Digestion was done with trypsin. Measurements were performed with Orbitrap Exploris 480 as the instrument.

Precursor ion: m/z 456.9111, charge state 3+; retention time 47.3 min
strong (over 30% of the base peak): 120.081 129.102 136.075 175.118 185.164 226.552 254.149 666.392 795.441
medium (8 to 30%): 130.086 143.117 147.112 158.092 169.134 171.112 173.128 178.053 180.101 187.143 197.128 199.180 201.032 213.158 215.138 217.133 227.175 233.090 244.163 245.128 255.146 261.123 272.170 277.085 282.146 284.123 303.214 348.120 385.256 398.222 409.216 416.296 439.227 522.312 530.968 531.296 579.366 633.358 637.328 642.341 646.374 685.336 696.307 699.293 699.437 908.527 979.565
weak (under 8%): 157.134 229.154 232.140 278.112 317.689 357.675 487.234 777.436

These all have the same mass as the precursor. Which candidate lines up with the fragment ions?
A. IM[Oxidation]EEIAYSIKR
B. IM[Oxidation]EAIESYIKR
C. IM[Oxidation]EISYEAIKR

Option B: IM[Oxidation]EAIESYIKR.

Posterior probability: 99%
Assignments: imm. Y 136.075; y1-17 158.092; y1 175.118; b2-64 197.128; b2 261.123; y2 303.214; internal M[Oxidation]EA 348.120; y6^2+ 398.222; y3 416.296; y4 579.366; y5 666.392; y6-18 777.436; y6 795.441; y7 908.527; y8 979.565